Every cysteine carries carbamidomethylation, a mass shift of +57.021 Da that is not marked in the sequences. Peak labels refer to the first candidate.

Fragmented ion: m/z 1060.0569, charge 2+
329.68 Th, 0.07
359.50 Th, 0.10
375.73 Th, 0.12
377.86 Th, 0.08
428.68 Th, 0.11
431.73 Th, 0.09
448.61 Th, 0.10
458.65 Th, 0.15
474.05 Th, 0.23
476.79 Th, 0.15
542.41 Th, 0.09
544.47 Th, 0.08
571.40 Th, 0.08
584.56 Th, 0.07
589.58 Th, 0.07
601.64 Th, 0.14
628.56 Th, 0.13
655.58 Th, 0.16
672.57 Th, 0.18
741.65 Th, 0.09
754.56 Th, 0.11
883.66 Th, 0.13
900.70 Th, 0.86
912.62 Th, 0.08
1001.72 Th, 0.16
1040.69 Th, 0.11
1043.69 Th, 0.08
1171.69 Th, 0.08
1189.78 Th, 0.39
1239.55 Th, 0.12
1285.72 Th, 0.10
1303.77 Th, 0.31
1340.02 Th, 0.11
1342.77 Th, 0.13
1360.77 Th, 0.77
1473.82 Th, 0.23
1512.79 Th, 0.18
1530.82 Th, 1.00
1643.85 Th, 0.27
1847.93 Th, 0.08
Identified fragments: 359.50: y3; 601.64: y5; 672.57: y6; 900.70: y8; 1001.72: y9; 1189.78: y11; 1303.77: y12; 1360.77: y13; 1473.82: y14; 1530.82: y15; 1643.85: y16; 1847.93: y18; 589.58: b6; 584.56: y5-NH3; 655.58: y6-NH3; 883.66: y8-NH3; 1040.69: y10-H2O; 1171.69: y11-H2O; 1285.72: y12-H2O; 1342.77: y13-H2O; 1512.79: y15-H2O; 571.40: b6-H2O; 628.56: b7-H2O; 741.65: b8-H2O; 912.62: b10-H2O; 1043.69: b11-H2O
Best match: TAVGFIGLGNMGTPMAQNLVK
Confidence: high
Elemental formula: C93H155N25O27S2
Theoretical neutral mass: 2118.0966 Da
Mass error: +1.3 ppm
Matched intensity: 79%
From protein: 3-hydroxyisobutyrate dehydrogenase (HIBADH, A0A6J0SIQ6)
Residues: 37-57
Taxon: Pogona vitticeps
Observed mass: 2118.099 Da

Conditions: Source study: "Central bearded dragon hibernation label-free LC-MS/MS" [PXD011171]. Source organism: Pogona vitticeps. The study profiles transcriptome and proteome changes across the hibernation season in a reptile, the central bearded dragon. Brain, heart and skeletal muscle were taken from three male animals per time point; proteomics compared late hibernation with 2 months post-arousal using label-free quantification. Proteolysis: trypsin. Mass spectrometer used: Orbitrap Fusion Lumos. Fragments were measured at unit resolution, so match them within 0.5 m/z.